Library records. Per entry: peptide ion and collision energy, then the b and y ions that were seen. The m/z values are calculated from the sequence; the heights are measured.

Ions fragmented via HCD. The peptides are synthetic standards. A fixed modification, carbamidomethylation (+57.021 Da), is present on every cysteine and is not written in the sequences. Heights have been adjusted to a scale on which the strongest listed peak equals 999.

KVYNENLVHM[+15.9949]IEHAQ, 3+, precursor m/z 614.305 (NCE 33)
147.076 | 999 <y1+>
218.114 | 694 <y2+>
228.171 | 250 <b2+>
355.172 | 472 <y3+>
374.685 | 83 <b6++>
391.234 | 83 <b3+>
441.200 | 361 <y7++>
484.215 | 166 <y4+>
490.735 | 55 <y8++>
505.277 | 55 <b4+>
549.291 | 305 <b9++>
597.299 | 222 <y5+>
604.298 | 83 <y10++>
622.808 | 194 <b10++>
668.819 | 83 <y11++>
679.350 | 111 <b11++>
725.841 | 166 <y12++>
743.872 | 333 <b12++>
748.362 | 333 <b6+>
807.372 | 416 <y13++>
812.401 | 111 <b13++>
847.920 | 55 <b14++>
856.907 | 166 <y14++>
861.446 | 222 <b7+>
881.393 | 388 <y7+>
960.515 | 194 <b8+>
980.462 | 111 <y8+>

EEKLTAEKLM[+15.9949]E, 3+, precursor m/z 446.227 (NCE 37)
148.060 | 999 <y1+>
259.092 | 73 <b2+>
295.096 | 487 <y2+>
387.187 | 73 <b3+>
408.180 | 390 <y3+>
465.251 | 219 <b8++>
500.271 | 341 <b4+>
536.275 | 658 <y4+>
601.319 | 536 <b5+>
665.317 | 560 <y5+>
672.356 | 390 <b6+>
736.355 | 341 <y6+>
837.402 | 171 <y7+>

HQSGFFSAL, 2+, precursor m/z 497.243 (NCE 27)
132.102 | 908 <y1+>
203.139 | 711 <y2+>
266.125 | 212 <b2+>
279.127 | 30 <b5++>
290.171 | 121 <y3+>
352.661 | 61 <b6++>
353.157 | 61 <b3+>
396.177 | 257 <b7++>
410.178 | 121 <b4+>
431.696 | 30 <b8++>
437.239 | 30 <y4+>
557.247 | 999 <b5+>
704.315 | 711 <b6+>
791.347 | 923 <b7+>
862.384 | 923 <b8+>

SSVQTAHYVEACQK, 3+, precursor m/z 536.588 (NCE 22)
147.113 | 10 <y1+>
175.071 | 240 <b2+>
274.140 | 40 <b3+>
356.175 | 10 <b7++>
402.198 | 40 <b4+>
435.202 | 20 <y3+>
437.706 | 20 <b8++>
449.210 | 10 <y7++>
487.241 | 30 <b9++>
503.246 | 10 <b5+>
506.239 | 50 <y4+>
517.740 | 60 <y8++>
551.762 | 10 <b10++>
553.258 | 130 <y9++>
603.782 | 450 <y10++>
635.282 | 130 <y5+>
667.812 | 899 <y11++>
711.342 | 10 <b7+>
717.346 | 999 <y12++>
734.350 | 40 <y6+>
760.862 | 190 <y13++>
874.405 | 10 <b8+>
897.413 | 40 <y7+>

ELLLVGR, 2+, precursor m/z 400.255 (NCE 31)
175.119 | 250 <y1+>
232.140 | 450 <y2+>
243.134 | 220 <b2+>
331.209 | 879 <y3+>
356.218 | 20 <b3+>
444.293 | 999 <y4+>
557.377 | 809 <y5+>
670.461 | 40 <y6+>